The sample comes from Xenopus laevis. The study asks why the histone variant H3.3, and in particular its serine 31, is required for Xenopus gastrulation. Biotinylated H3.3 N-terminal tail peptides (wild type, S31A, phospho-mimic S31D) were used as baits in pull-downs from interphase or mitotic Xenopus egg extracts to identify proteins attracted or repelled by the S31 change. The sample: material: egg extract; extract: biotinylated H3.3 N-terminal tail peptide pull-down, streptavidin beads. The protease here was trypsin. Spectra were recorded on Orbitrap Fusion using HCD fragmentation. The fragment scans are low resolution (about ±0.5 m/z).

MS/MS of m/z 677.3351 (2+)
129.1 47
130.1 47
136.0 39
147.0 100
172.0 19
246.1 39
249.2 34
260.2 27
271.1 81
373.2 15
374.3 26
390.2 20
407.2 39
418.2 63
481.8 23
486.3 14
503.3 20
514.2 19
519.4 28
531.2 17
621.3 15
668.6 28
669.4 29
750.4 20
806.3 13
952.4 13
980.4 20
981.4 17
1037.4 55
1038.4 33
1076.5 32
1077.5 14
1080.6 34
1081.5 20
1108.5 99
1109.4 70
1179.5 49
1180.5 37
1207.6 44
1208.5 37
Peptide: RWFMETEGAVK (99%)
Modified residues: none; Formula: C61H92N16O17S; Mass error: +0.7 ppm; Intensity explained: 52%; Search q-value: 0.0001; Organism: Xenopus laevis; Measured neutral mass: 1352.656 Da
Fragment matches: 129.1 = a1 or y1-H2O, 147.0 = y1, 246.1 = y2, 374.3 = y4, 481.8 = b7-H2O^2, 486.3 = y5-NH3, 503.3 = y5, 519.4 = b8^2, 621.3 = b4, 668.6 = p-H2O^2, 750.4 = b5, 952.4 = a7, 980.4 = b7, 1037.4 = b8, 1038.4 = b8 M+1, 1108.5 = b9, 1109.4 = b9 M+1, 1207.6 = b10, 1208.5 = b10 M+1